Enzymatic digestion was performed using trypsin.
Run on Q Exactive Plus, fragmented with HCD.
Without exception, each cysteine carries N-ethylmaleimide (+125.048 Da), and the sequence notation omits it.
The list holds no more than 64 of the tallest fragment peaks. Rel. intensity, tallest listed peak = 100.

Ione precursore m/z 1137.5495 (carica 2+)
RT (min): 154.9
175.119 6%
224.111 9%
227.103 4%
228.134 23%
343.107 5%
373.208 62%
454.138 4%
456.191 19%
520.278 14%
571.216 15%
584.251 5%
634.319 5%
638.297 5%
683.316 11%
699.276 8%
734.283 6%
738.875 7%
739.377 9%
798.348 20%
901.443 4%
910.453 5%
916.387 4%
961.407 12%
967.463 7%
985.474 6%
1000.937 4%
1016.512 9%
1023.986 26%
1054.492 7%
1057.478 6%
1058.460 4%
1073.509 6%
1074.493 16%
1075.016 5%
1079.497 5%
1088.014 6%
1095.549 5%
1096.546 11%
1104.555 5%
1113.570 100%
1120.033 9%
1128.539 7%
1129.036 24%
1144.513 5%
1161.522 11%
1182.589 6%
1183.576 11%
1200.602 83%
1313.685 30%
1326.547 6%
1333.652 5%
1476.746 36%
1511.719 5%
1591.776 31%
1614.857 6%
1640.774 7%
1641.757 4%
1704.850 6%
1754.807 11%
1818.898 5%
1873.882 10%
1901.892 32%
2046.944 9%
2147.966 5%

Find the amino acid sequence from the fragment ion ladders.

The precursor appears at m/z 1137.5495 with charge 2+; its neutral mass is 2273.084 Da.

From a start of water plus a proton (19.018), the y ions read from the C-terminal end:
y ion 373.208: +354.190 = residues not identified by this step
y ion 520.278: +147.070 = F
y ion 634.319: +114.041 = N
y ion 1016.512: +382.193 = residues not identified by this step
y ion 1113.570: +97.058 = P
y ion 1200.602: +87.032 = S
y ion 1313.685: +113.083 = L/I
y ion 1476.746: +163.061 = Y
y ion 1591.776: +115.030 = D
y ion 1704.850: +113.074 = L/I
y ion 1818.898: +114.048 = N
y ion 2046.944: +228.046 = C(+125.05)
From the last y ion up to MH+: 227.15 = a gap that may be A + R, or K + V (this step gives no order)

b ions, from the N-terminus, starting at a proton (1.007):
b2 228.134: +227.127 = a gap that may be A + R, or L/I + N, or Q + V (this step gives no order)
b3 456.191: +228.057 = C(+125.05)
b5 683.316: +227.125 = a gap that may be A + R, or L/I + N, or Q + V (this step gives no order)
b6 798.348: +115.032 = D
b7 961.407: +163.059 = Y
b8 1074.493: +113.086 = L/I
b9 1161.522: +87.029 = S
b ion 1511.719: +350.197 = residues not identified by this step
b ion 1640.774: +129.055 = E
b ion 1754.807: +114.033 = N
b ion 1901.892: +147.085 = F
From the last b ion to the whole peptide (MH+, less water): 354.19 = residues not identified by this step

From b 1511.719, y 1016.512 and the neutral mass: 253.13 = residues not identified by this step

That gives [227.127 Da]CNLDYLSP[253.13 Da]ENF[354.190 Da]; these steps do not settle the rest. Each L may be isoleucine.

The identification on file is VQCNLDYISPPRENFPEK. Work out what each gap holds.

VQ accounts for the 227.127 gap (calc. 227.127).
PR accounts for the 253.13 gap (calc. 253.154).
PEK accounts for the 354.190 gap (calc. 354.190).
Its calculated mass is 2273.079 Da, and the precursor gives 2273.084.

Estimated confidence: confident, 99%
Annotated peaks:
373.21 → y3
520.28 → y4
634.32 → y5
1016.51 → y8
1113.57 → y9
1200.60 → y10
1313.69 → y11
1476.75 → y12
738.88 → y12++
1591.78 → y13
1704.85 → y14
1818.90 → y15
2046.94 → y16
1023.99 → y16++
1088.01 → y17++
228.13 → b2
456.19 → b3
683.32 → b5
798.35 → b6
961.41 → b7
1074.49 → b8
1161.52 → b9
1511.72 → b12
1640.77 → b13
1754.81 → b14
1901.89 → b15
901.44 → y7-H2O
1095.55 → y9-H2O
1096.55 → y9-NH3
1182.59 → y10-H2O
1183.58 → y10-NH3
1079.50 → y17-NH3++
1057.48 → b8-NH3
1873.88 → a15
1128.54 → precursor-H2O++
1129.04 → precursor-NH3++
227.10 → internal PE
343.11 → internal CN
571.22 → internal CNLD
584.25 → internal QCNL
739.38 → y12++ M+1